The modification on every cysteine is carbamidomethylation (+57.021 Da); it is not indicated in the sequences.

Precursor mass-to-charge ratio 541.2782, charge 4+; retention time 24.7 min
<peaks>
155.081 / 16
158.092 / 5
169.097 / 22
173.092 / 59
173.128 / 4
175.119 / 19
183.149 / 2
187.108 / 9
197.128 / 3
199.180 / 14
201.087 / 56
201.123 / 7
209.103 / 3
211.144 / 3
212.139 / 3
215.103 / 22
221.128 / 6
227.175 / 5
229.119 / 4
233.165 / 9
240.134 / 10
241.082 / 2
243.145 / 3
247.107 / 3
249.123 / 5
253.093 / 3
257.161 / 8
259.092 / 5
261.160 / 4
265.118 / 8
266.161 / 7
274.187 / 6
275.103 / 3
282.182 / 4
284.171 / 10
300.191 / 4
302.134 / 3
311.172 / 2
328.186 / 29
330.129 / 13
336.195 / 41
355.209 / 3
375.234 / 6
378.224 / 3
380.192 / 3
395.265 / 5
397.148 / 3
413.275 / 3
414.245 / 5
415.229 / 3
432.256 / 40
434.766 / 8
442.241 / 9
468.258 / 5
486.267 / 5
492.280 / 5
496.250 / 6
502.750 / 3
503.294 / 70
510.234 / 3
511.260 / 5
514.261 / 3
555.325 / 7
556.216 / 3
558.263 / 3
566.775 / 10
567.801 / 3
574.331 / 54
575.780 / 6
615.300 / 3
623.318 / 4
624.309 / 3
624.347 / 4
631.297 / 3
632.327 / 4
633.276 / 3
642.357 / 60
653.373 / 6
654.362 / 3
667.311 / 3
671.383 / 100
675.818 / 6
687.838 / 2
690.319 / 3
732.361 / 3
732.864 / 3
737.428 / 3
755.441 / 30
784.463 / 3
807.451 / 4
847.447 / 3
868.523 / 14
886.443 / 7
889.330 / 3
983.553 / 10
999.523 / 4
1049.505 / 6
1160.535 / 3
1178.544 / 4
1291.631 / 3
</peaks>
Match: AEEYGSHDKTFILPAAGTVR
Match probability: 0.99
Precursor error: +1.5 ppm; Explained intensity: 60%; Bond coverage: 12 of 19; Protein's organism: Aliivibrio salmonicida; Precursor neutral mass: 2161.084 Da; Stretches of unproven order: A1-E2, Y4-D8, K9-F11
Fragment ions: 671.383 = y7; 503.294 = y5; 173.092 = a2; 201.087 = b2; 574.331 = y6; 336.195 = y7++; 432.256 = y4; 169.097 = int. PA; 175.119 = y1; 199.180 = int. IL-CO; 330.129 = b3; 240.134 = int. PAA; 233.165 = int. FI-CO; 257.161 = y2-NH3; 201.123 = int. TV; 375.234 = y3; 221.128 = int. TF-CO; 653.373 = y7-H2O; 274.187 = y2; 259.092 = int. EE; 249.123 = int. TF; 227.175 = int. IL; 395.265 = int. ILPA; 158.092 = y1-NH3; 414.245 = y4-H2O; 486.267 = y5-NH3; 173.128 = int. TV-CO; 282.182 = int. LPA; 261.160 = int. FI; 397.148 = int. GSHD; 415.229 = y4-NH3; 784.463 = y8; 243.145 = y5-H2O++; 633.276 = b11++; 889.330 = b8; 211.144 = int. LP; 253.093 = int. HD; 654.362 = y7-NH3; 302.134 = a3; 183.149 = int. LP-CO; 241.082 = int. EE-H2O

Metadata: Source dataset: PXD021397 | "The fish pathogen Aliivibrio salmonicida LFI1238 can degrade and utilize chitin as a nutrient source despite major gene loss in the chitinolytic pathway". The biological source of the sample is Aliivibrio salmonicida LFI1238. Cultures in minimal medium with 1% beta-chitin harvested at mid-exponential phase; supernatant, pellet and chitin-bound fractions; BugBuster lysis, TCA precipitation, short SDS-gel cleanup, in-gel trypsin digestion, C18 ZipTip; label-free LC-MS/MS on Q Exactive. Recorded for this sample: strain: LFI1238; medium: minimal medium with 1% beta-chitin as sole carbon source; time: mid-exponential phase. Proteolysis was carried out with trypsin. Instrument: Q Exactive, HCD.